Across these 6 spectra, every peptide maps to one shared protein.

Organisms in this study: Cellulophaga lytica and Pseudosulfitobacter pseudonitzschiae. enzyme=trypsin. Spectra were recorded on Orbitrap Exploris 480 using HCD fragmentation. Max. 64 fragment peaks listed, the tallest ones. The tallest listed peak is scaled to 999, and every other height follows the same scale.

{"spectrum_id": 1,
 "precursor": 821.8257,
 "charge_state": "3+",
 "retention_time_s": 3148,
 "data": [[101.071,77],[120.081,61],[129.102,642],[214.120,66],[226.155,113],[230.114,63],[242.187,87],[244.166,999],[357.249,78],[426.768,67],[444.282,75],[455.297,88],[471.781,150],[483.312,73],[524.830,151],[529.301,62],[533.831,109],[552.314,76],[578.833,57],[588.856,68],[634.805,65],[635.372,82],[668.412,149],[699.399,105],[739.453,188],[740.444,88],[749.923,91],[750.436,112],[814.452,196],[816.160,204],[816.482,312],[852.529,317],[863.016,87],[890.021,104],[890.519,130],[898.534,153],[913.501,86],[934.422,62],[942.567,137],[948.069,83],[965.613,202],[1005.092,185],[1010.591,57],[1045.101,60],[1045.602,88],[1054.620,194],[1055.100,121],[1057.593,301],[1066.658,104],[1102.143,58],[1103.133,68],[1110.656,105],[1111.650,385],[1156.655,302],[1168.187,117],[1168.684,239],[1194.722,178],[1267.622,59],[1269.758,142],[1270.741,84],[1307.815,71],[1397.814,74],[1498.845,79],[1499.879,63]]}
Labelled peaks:
imm. Q	101.071
y1-H2O	129.102
internal NV	214.120
y2-H2O	226.155
internal TQ	230.114
b2	242.187
y2	244.166
y3	357.249
b8(2+)	426.768
y4	444.282
b4	455.297
y8(2+)	471.781
b9(2+)	483.312
b10-H2O(2+)	524.830
y9(2+)	529.301
b10(2+)	533.831
b5-NH3	552.314
y10(2+)	578.833
b11-H2O(2+)	588.856
y11(2+)	635.372
b6	668.412
y12(2+)	699.399
b7	739.453
y13(2+)	749.923
y7	814.452
prec-NH3(3+)	816.160
b15-H2O(2+)	816.482
b8	852.529
y15(2+)	863.016
b16(2+)	890.021
b16(2+) isotope	890.519
y16(2+)	898.534
y8	942.567
y17(2+)	948.069
b9	965.613
y18(2+)	1005.092
b18(2+)	1010.591
b19-H2O(2+)	1045.101
b19-NH3(2+)	1045.602
y19(2+)	1054.620
y9	1057.593
b10	1066.658
b20-NH3(2+)	1102.143
y20-NH3(2+)	1103.133
b20(2+)	1110.656
y20(2+)	1111.650
y10	1156.655
y21(2+)	1168.187
y21(2+) isotope	1168.684
b11	1194.722
y11	1269.758
b12	1307.815
y12	1397.814
y13	1498.845
Sequence: KLNVNVALLTQIVDKELQSLPK - almost certain, 99%

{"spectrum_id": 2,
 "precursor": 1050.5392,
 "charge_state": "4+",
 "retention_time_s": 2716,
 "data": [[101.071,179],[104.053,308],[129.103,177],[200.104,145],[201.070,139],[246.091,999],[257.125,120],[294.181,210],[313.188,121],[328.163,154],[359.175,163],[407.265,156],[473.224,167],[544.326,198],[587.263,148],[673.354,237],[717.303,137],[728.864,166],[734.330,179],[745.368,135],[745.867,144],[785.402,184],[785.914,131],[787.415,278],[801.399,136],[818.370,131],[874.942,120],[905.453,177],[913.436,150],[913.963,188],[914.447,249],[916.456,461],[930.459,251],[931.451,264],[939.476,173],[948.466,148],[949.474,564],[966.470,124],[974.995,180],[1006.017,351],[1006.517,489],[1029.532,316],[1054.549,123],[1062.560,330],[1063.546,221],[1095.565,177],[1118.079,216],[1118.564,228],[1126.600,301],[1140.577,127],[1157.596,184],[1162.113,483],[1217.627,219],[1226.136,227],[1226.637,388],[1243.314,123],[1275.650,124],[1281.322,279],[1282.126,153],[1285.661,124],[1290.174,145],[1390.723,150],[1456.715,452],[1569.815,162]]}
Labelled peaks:
imm. Q	101.071
imm. M	104.053
y1-H2O	129.103
internal QA	200.104
b2	246.091
internal QQ	257.125
y2	294.181
internal AQL	313.188
internal QQA	328.163
b3	359.175
y3	407.265
b4	473.224
y4	544.326
b5	587.263
y5	673.354
b6-NH3	717.303
y12(2+)	728.864
b6	734.330
b13-H2O(2+)	745.368
b13-H2O(2+) isotope	745.867
y13(2+)	785.402
y6	787.415
b15(2+)	874.942
y15-NH3(2+)	905.453
y15(2+)	913.963
y7	916.456
b8-H2O	930.459
b8-NH3	931.451
b8	948.466
y16(2+)	949.474
y17(2+)	1006.017
y17(2+) isotope	1006.517
y8	1029.532
y18(2+)	1062.560
y19-NH3(2+)	1118.079
y19(2+)	1126.600
y9-NH3	1140.577
y9	1157.596
y20(2+)	1162.113
y21-NH3(2+)	1217.627
y21(2+)	1226.136
y21(2+) isotope	1226.637
y10	1285.661
y22(2+)	1290.174
y12	1456.715
y13	1569.815
Sequence: MNINNFTIKSQESLQQAQLLAQELGNQQIENEHLFK - almost certain, 99%

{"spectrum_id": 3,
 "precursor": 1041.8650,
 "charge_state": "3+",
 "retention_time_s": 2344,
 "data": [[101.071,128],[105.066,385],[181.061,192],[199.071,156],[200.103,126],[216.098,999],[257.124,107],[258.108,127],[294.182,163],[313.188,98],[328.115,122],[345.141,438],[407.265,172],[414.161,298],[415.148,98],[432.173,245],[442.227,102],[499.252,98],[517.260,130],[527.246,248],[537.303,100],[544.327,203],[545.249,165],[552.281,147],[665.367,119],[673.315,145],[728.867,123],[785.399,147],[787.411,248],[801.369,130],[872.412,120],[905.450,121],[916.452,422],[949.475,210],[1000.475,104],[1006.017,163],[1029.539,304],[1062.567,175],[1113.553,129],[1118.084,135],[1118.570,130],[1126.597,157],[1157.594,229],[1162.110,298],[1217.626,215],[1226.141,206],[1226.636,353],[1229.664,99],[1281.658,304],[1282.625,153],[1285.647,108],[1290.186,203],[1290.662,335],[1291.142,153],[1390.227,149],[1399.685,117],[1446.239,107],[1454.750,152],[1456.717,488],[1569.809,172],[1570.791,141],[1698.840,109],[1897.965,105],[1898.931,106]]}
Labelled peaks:
imm. Q	101.071
b2-NH3	199.071
internal QA	200.103
b2	216.098
internal QQ	257.124
internal QE	258.108
y2	294.182
internal AQL	313.188
b3-NH3	328.115
b3	345.141
y3	407.265
b4-H2O	414.161
b4-NH3	415.148
b4	432.173
internal LAQE	442.227
internal QQIE	499.252
a5	517.260
b5-H2O	527.246
y4	544.327
b5	545.249
b6	673.315
y12(2+)	728.867
y13(2+)	785.399
y6	787.411
b7	801.369
b8	872.412
y15-NH3(2+)	905.450
y7	916.452
y16(2+)	949.475
b9	1000.475
y17(2+)	1006.017
y8	1029.539
y18(2+)	1062.567
b10	1113.553
y19-NH3(2+)	1118.084
y19(2+)	1126.597
y9	1157.594
y20(2+)	1162.110
y21-NH3(2+)	1217.626
y21(2+)	1226.141
b11	1226.636
y22-NH3(2+)	1281.658
y10	1285.647
y22(2+)	1290.186
y24(2+)	1390.227
y11	1399.685
y25-NH3(2+)	1446.239
y25(2+)	1454.750
y12	1456.717
y13	1569.809
y14	1698.840
y16	1897.965
Sequence: SQESLQQAQLLAQELGNQQIENEHLFK - almost certain, 99%

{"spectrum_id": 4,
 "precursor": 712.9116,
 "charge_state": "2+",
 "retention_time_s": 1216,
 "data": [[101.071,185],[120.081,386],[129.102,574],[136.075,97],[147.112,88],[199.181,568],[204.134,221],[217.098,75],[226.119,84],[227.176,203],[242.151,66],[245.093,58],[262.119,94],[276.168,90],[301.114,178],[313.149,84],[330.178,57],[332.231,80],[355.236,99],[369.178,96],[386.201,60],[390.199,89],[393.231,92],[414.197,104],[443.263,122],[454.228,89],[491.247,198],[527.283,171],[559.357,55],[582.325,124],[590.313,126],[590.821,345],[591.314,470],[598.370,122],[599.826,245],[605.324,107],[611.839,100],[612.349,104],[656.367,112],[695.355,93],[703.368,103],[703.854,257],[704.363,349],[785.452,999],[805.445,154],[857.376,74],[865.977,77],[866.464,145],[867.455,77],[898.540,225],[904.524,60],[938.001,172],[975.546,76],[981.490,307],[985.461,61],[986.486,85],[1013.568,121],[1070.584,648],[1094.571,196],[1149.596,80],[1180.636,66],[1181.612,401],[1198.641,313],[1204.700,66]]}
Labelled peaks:
imm. Q	101.071
y1-H2O	129.102
y1	147.112
a2	199.181
y2	204.134
b2	227.176
internal IQ	242.151
internal QGD	301.114
y3	332.231
b3	355.236
y7(2+)	393.231
internal IQGD	414.197
internal IPEN	454.228
b5	527.283
y5	559.357
internal PENLK	582.325
y11-H2O(2+)	590.821
y11-NH3(2+)	591.314
y11(2+)	599.826
y12(2+)	656.367
y7	785.452
b8	866.464
y8	898.540
y9	1013.568
y10	1070.584
y11-H2O	1180.636
y11-NH3	1181.612
y11	1198.641
Sequence: IIQGDIPENLKGK - almost certain, 99%

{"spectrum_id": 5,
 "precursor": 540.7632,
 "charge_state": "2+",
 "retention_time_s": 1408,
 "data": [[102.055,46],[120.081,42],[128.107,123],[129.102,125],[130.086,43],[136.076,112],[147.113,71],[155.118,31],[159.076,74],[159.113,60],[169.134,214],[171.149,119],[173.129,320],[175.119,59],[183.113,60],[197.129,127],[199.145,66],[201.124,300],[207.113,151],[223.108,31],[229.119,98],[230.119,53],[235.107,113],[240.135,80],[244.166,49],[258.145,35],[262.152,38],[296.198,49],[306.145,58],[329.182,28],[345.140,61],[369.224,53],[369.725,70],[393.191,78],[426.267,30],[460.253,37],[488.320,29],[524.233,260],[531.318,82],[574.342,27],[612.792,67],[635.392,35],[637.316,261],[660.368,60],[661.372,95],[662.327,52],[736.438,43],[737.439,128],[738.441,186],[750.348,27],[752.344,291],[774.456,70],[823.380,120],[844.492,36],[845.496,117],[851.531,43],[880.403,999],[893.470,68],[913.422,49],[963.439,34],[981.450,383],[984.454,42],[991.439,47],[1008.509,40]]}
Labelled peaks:
internal TG	159.076
a2	173.129
y1	175.119
b2-H2O	183.113
b2	201.124
internal DI	229.119
b3-H2O	240.135
b3	258.145
y2	262.152
b4	329.182
internal TGAD	345.140
y3	393.191
y4	524.233
y5	637.316
y6	752.344
y7	823.380
y8	880.403
y9-H2O	963.439
y9	981.450
Sequence: VTGADIMMSR - almost certain, 99%
Probably co-isolated: AYALSLAQNK [z=2] - y1 147.113, b2 235.107, b3 306.145, y4 460.253, y6 660.368, y8 844.492

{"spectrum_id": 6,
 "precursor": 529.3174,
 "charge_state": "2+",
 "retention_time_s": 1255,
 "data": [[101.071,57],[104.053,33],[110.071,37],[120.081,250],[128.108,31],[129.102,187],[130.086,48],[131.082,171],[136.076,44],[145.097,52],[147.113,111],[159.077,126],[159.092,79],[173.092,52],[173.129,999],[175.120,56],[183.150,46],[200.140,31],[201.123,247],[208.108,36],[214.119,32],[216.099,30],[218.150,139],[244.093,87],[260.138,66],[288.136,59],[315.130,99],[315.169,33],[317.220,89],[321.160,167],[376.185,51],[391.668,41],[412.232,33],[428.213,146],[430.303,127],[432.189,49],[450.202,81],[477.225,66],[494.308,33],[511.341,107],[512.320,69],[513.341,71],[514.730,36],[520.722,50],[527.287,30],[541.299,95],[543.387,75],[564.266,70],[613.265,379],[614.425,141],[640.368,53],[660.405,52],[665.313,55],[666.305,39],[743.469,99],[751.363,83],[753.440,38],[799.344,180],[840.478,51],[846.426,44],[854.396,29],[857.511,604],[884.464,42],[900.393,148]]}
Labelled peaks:
y1-H2O	129.102
y1-NH3	130.086
y1	147.113
a2	173.129
y2-H2O	200.140
b2	201.123
internal VN	214.119
internal NE-CO	216.099
y2	218.150
internal NE	244.093
internal NEA	315.130
b3	315.169
y3	317.220
internal NEAI	428.213
y4	430.303
y5	543.387
y6	614.425
y7	743.469
b8	840.478
y8	857.511
Sequence: TVNEAIIVAK - almost certain, 99%

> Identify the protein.
Chaperone protein ClpB (clpB, F0R9X4, Cellulophaga lytica).

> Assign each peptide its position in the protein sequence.
MNINNFTIKSQESLQQAQLLAQELGNQQIENEHLFK (1-36), SQESLQQAQLLAQELGNQQIENEHLFK (10-36), KLNVNVALLTQIVDKELQSLPK (52-73), VTGADIMMSR (74-83), TVNEAIIVAK (88-97), IIQGDIPENLKGK (221-233).

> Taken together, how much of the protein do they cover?
Covered residues: 91/862 (11%).